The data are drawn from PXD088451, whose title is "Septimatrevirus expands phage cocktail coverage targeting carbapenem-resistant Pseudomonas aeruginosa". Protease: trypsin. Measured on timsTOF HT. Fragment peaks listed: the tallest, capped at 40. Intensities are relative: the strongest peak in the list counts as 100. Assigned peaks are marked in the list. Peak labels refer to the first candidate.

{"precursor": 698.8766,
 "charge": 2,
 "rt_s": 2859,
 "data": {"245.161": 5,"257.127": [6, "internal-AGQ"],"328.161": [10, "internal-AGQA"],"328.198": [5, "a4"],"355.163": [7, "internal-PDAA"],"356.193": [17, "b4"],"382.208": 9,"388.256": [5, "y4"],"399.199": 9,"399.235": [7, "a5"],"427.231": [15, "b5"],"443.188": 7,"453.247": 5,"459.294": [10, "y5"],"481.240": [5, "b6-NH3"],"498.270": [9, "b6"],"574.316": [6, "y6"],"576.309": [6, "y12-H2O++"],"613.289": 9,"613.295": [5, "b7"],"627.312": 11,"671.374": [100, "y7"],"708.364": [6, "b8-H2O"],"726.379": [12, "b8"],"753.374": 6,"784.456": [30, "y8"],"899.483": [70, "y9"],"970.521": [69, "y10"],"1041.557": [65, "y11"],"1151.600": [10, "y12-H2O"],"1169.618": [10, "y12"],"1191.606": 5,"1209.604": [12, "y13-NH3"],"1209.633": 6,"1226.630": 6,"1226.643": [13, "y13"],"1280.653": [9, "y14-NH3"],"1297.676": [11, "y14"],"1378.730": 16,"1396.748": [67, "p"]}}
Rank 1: VAGQAADLPDAAVAK (near certain, 99%)
Elemental formula: C60H101N17O21; Share of listed intensity explained: 87%; Protein: Uncharacterized protein (A0A6M4B9K2); Measured neutral mass: 1395.739 Da; Peptide ends: one end was not made by the enzyme; Residues whose order the peaks leave open: A12-K15